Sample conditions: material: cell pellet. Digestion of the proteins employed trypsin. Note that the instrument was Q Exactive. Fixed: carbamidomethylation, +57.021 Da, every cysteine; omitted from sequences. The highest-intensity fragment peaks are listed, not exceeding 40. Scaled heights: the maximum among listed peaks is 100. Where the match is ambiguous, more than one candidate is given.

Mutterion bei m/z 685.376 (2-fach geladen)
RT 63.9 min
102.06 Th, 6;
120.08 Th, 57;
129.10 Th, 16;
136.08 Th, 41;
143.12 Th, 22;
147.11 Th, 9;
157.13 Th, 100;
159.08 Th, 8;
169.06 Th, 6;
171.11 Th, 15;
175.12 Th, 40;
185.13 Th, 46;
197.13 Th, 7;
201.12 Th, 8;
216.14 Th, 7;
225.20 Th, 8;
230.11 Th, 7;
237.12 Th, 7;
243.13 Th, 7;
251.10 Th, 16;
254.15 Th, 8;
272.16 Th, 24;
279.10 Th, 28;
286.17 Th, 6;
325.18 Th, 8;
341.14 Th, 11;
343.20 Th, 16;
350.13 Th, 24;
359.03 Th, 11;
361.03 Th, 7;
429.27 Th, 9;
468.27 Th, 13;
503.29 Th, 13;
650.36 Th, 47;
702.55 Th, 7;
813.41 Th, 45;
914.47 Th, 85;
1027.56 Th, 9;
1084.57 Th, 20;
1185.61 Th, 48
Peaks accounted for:
Imm-F: 120.08
Imm-Y: 136.08
int(GL-28): 143.12
a2: 157.13
int(TG): 159.08
int(GL): 171.11
y1: 175.12
b2: 185.13
int(SL): 201.12
int(ITG-18): 254.15
int(ITG): 272.16
b3: 286.17
b4-18: 325.18
b4: 343.20
y4: 503.29
y5: 650.36
y6: 813.41
y7: 914.47
y8: 1027.56
y9: 1084.57
y10: 1185.61
Sequences that fit:
1. AITGLTYFQSLR, 99%
Modified residues: none
Formula: C63H100N16O18
Theoretical neutral mass: 1368.7402 Da
Bond coverage: 8 of 11
Observed mass: 1368.737 Da
Termini: one end was not made by the enzyme
Order not shown by the fragments: A1-I2, Q9-L11